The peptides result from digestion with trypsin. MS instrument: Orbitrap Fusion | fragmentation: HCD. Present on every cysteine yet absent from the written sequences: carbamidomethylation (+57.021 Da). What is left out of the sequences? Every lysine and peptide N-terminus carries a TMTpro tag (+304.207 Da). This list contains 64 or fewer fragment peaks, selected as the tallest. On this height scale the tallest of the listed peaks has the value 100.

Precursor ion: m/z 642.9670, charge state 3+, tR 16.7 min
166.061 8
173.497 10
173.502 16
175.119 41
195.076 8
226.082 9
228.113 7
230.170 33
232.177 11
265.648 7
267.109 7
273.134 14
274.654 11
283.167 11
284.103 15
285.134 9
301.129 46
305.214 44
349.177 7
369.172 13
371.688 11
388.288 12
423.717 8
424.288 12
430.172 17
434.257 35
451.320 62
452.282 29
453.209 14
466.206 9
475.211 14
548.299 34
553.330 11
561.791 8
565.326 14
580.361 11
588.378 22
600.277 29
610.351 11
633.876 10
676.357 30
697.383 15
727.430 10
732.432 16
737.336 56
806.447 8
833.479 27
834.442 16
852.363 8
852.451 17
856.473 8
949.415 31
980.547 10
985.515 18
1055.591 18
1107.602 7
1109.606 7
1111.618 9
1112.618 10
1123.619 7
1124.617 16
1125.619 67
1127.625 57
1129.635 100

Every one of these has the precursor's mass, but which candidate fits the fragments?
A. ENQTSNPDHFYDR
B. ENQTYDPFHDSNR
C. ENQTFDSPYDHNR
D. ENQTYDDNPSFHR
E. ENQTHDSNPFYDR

Result: A, ENQTSNPDHFYDR.

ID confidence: 0.99
Fragment ions:
  175.12 y1
  453.21 y3
  600.28 y4
  737.34 y5
  369.17 y5++
  852.36 y6
  949.42 y7
  475.21 y7++
  434.26 b1
  548.30 b2
  676.36 b3
  466.21 y7-H2O++
  305.21 tag ion